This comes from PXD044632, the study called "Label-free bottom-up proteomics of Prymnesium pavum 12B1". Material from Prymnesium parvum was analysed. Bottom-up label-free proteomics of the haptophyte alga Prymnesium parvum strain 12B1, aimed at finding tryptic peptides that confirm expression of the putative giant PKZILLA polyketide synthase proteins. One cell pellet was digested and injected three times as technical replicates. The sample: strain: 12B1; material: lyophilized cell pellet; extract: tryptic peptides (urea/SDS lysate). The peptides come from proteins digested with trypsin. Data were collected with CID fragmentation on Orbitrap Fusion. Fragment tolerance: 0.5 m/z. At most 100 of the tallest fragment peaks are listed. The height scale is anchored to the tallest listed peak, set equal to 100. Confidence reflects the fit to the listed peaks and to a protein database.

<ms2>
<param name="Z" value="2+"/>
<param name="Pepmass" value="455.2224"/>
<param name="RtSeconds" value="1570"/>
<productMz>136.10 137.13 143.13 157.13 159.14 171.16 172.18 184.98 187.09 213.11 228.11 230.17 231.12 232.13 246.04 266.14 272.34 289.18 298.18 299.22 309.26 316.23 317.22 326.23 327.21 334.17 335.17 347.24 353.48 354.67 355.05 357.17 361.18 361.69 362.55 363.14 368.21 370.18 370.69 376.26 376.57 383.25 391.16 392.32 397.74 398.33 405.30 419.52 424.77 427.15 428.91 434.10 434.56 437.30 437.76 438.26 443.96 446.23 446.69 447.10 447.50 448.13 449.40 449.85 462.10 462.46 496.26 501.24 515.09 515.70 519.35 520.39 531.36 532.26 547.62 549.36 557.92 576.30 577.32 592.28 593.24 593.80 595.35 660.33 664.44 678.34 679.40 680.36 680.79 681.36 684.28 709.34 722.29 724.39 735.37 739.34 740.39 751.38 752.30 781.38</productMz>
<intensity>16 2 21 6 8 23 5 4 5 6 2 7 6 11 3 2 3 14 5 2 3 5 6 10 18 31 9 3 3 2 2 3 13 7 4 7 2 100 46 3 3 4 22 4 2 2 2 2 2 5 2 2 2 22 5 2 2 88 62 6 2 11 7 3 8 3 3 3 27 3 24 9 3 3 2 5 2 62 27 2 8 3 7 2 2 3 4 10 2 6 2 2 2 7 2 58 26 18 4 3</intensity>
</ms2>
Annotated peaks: 232.13 (y2), 361.18 (y3), 462.10 (y4), 519.35 (y5), 576.30 (y6), 739.34 (y7), 370.18 (y7++), 171.16 (b2), 334.17 (b3), 391.16 (b4), 448.13 (b5), 549.36 (b6), 678.34 (b7), 735.37 (b8), 157.13 (y1-H2O), 501.24 (y5-H2O), 722.29 (y7-NH3), 316.23 (b3-H2O), 660.33 (b7-H2O), 143.13 (a2), 446.23 (precursor-H2O++), 136.10 (immonium Y), 392.32 (b4 isotope), 520.39 (y5 isotope), 577.32 (y6 isotope), 740.39 (y7 isotope)
First choice: GLYGGTEGR
Estimated confidence: 99%
PTMs: none
Chemical formula: C38H60N12O14
Calculated monoisotopic mass: 908.4352 Da
Mass error: -5.4 ppm
From protein: MIR domain-containing protein (AB1Y20_000761, A0AB34K5R9)
Protein positions: 1140-1148
Precursor neutral mass: 908.430 Da